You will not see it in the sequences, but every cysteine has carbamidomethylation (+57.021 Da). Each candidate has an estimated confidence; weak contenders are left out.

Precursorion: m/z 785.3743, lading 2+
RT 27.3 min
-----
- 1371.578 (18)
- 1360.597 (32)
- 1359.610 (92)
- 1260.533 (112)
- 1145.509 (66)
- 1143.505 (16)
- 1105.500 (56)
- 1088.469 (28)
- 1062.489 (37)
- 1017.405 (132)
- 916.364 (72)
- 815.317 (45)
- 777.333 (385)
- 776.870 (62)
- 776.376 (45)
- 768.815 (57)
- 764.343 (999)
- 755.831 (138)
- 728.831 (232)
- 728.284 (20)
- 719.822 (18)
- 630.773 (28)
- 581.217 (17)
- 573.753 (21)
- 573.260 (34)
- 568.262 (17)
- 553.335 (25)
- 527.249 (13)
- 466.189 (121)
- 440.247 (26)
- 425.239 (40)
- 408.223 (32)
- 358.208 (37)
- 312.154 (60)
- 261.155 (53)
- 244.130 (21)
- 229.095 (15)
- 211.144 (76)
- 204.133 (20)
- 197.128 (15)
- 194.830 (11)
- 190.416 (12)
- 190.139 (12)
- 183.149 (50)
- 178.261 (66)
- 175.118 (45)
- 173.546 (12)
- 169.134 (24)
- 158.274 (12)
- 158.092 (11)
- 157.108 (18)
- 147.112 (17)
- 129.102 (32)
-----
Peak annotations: 129.10 = y1-H2O; 147.11 = y1; 183.15 = a2; 204.13 = y2; 211.14 = b2; 244.13 = y3-NH3; 261.16 = y3; 312.15 = int. PVD; 408.22 = y4; 425.24 = b4; 440.25 = int. PVDK; 553.34 = b5; 573.26 = y10^2+; 630.77 = y11^2+; 719.82 = y13-H2O^2+; 728.28 = y6; 728.83 = y13^2+; 776.38 = parent-H2O^2+; 815.32 = y7; 916.36 = y8; 1017.41 = y9; 1145.51 = y10; 1260.53 = y11; 1359.61 = y12
ID: LPVDKTTSCCFGGK [near certain]
Theoretical neutral mass: 1568.7327 Da
Bonds covered: 12 of 13
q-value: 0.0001
Protein's organism: Mus musculus
Measured neutral mass: 1568.734 Da
Order taken from the database: none

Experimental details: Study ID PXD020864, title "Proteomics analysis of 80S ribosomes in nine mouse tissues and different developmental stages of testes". The origin of the sample is Mus musculus. Recorded for this sample: material: liver; time: adult; extract: 80S ribosome (monosome) proteins. Cleaved with trypsin. Spectra from Orbitrap Fusion Lumos, fragmentation method HCD.